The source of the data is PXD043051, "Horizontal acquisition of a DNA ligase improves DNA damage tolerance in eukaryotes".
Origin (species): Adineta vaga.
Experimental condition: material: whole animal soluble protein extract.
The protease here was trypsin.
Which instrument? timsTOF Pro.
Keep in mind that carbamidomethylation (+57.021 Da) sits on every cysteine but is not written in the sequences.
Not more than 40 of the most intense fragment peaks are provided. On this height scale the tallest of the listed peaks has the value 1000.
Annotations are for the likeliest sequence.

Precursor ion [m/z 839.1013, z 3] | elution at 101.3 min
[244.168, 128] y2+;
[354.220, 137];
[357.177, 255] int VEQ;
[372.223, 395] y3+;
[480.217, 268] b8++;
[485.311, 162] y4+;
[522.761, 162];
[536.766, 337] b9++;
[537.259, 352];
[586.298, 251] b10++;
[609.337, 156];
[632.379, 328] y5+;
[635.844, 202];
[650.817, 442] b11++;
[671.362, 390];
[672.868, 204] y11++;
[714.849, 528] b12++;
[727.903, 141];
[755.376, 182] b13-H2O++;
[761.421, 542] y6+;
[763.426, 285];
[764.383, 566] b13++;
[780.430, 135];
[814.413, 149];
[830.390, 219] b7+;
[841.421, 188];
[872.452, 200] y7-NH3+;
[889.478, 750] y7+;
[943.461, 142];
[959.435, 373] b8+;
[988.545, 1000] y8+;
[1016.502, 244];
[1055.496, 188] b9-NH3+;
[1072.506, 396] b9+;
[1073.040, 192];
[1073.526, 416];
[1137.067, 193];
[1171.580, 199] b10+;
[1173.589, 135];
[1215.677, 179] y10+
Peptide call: QTKDELDELVEQVVQEFLQPK [0.99]
Mods: none; Calculated mass: 2514.2853 Da; Intensity explained: 69%; Cleavages seen: 13 of 20; Order taken from the database: Q1-D7, P20-K21